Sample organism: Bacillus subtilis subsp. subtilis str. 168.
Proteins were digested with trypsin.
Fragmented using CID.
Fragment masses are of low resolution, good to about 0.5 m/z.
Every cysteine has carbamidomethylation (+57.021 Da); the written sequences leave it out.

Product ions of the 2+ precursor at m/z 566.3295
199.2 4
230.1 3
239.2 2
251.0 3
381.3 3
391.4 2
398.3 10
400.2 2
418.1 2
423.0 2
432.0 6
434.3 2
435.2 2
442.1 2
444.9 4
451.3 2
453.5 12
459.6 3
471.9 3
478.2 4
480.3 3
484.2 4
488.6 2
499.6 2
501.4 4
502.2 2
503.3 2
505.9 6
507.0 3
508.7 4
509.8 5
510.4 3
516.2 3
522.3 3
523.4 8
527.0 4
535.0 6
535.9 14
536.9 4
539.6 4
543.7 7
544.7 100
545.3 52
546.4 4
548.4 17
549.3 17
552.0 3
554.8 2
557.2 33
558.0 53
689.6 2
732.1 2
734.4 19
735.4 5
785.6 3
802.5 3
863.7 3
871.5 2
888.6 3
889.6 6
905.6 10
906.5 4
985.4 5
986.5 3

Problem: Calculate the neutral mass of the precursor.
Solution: Evaluating 2 × (m/z − 1.00728) gives 1130.644 Da.

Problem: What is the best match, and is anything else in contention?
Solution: ILK[Carbamyl]YSTHVK
Certainty: 0.90

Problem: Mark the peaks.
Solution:
199.2,a2
381.3,b3-NH3
398.3,b3
453.5,y7 2+
484.2,y4
557.2,precursor-H2O 2+
734.4,y6
735.4,y6 isotope
888.6,y7-NH3
905.6,y7
906.5,y7 isotope
985.4,b8
986.5,b8 isotope